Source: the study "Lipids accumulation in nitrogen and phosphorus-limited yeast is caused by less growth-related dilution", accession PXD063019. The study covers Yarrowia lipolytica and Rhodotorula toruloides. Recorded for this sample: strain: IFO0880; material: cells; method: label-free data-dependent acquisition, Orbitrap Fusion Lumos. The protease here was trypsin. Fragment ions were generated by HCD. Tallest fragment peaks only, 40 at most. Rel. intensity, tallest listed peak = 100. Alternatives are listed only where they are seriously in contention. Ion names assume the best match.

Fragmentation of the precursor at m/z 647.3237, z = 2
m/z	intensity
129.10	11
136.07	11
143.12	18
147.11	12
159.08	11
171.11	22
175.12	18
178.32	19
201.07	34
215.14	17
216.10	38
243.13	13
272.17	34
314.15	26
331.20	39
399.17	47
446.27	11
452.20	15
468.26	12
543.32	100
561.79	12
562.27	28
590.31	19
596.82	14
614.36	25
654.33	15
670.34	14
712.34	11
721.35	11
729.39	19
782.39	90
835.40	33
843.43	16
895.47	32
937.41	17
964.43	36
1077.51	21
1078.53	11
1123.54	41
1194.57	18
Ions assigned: 147.11 = y_1 +K, 331.20 = y_3 +PS, 468.26 = y_4 +H, 654.33 = y_5 +W, 782.39 = y_7 +GA, 895.47 = y_8 +I, 1123.54 = y_9 +C[+125.0477], 562.27 = y_9^2, 1194.57 = y_10 +A, 171.11 = b_2 +VA, 399.17 = b_3 +C[+125.0477], 129.10 = y_1-18, 143.12 = a_2, 452.20 = internal-GAWH
Best hit: VAC[+125.0477]IGAWHPSK
Probability correct: 0.99
Alternatives: none found
Formula: C59H88N16O15S | Precursor error: -0.6 ppm | Matched intensity: 40% | Cleavages seen: 8 of 10 | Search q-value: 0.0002 | Observed mass: 1292.633 Da | Order taken from the database: G5-A6, P9-S10